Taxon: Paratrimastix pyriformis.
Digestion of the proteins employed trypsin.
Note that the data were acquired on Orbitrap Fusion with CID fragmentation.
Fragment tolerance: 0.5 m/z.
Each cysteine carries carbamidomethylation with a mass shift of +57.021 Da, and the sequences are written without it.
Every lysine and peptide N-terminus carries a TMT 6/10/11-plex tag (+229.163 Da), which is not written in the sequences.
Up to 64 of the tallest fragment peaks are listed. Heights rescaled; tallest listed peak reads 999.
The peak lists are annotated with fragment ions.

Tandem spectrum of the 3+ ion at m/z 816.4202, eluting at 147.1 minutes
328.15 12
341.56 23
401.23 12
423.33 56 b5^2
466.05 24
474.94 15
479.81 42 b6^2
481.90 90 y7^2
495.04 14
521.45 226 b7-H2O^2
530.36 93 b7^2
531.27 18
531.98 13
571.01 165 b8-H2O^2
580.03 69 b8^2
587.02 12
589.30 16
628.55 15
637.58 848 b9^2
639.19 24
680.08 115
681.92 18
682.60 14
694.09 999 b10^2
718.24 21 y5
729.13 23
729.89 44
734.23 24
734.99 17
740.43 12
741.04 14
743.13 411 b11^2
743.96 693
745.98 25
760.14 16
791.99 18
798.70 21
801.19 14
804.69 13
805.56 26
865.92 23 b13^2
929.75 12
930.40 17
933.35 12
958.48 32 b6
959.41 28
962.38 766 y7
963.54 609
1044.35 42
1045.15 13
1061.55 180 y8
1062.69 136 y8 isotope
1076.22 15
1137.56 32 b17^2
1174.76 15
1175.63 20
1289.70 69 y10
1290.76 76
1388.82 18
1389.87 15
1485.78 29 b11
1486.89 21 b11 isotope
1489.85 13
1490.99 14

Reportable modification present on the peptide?
No, none.

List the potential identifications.
EHGEYITVDIVPFEDLWR
Match confidence: 0.99
Other possibilities: none